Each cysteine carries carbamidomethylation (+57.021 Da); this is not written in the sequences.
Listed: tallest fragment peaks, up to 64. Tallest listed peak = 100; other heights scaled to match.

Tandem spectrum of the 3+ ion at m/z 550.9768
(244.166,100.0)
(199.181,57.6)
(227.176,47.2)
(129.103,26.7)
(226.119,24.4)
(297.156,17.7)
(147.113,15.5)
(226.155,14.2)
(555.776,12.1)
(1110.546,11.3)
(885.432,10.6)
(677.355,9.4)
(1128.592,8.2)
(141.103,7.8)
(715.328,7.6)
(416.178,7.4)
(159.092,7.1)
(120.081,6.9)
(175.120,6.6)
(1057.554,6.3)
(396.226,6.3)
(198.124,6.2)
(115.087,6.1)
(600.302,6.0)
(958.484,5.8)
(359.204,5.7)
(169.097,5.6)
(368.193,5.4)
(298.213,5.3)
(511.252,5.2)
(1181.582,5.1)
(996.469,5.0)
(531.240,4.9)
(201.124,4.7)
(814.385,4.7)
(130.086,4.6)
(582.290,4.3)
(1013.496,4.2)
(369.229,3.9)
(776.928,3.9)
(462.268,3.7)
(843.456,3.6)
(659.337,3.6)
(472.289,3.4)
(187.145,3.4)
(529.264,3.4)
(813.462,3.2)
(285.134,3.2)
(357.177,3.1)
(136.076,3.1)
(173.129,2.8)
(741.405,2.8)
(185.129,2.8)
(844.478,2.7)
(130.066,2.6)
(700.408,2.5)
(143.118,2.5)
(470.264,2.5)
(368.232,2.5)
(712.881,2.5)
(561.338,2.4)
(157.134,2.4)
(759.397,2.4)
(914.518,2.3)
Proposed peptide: ILAPQAVDALKGDDPK
Conf.: confident, 99%
Alternative assignments: none found
Chemical formula: C73H123N19O24
Monoisotopic mass: 1649.8988 Da
Precursor mass error: +5.9 ppm
Matched intensity: 71%
Bonds covered: 10 of 15
Measured neutral mass: 1649.909 Da
Annotated peaks:
147.113  y1
244.166  y2
531.240  y5
659.337  y6
843.456  y8
958.484  y9
1057.554  y10
1128.592  y11
677.355  y13²⁺
227.176  b2
298.213  b3
129.103  y1-H2O
130.086  y1-NH3
226.155  y2-H2O
199.181  a2
141.103  int AP-CO
157.134  int LA-CO
169.097  int AP
185.129  int LA
198.124  int PQ-CO
226.119  int PQ
297.156  int APQ
357.177  int AVDA
368.193  int APQA
396.226  int PQAV
416.178  int KGDD
511.252  int PQAVD
582.290  int PQAVDA

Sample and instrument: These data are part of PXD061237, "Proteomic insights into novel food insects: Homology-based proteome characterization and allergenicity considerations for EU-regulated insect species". Proteolytic enzyme: trypsin. Instrument used: Q Exactive HF.